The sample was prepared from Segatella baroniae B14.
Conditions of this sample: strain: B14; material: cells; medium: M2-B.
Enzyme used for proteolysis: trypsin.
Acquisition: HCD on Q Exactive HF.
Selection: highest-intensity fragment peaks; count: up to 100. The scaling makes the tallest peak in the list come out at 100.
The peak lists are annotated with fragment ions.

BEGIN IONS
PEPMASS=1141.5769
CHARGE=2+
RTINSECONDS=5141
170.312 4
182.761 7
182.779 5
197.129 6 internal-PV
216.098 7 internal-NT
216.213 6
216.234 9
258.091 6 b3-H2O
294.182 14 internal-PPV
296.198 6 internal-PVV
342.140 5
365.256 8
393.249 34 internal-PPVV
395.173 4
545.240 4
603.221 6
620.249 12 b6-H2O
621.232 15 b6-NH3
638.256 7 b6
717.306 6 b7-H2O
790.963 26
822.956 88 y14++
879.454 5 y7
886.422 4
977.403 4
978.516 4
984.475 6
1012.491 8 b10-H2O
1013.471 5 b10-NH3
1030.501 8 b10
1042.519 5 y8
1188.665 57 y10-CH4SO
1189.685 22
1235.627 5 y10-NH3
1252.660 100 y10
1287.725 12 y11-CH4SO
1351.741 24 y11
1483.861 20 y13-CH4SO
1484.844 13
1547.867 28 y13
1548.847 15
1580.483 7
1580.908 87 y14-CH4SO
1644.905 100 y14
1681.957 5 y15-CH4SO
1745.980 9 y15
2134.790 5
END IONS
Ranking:
1) GSMFNTPPVVPIYTLM(ox)ETLR: probable, 90%
Modified residues: oxidation on M16; Molecular formula: C103H164N24O30S2; Theoretical neutral mass: 2281.1487 Da; Matched intensity: 81%; Protein: Phosphoserine aminotransferase (serC, D8DWG2); Residues: 227-246; Neutral mass: 2281.139 Da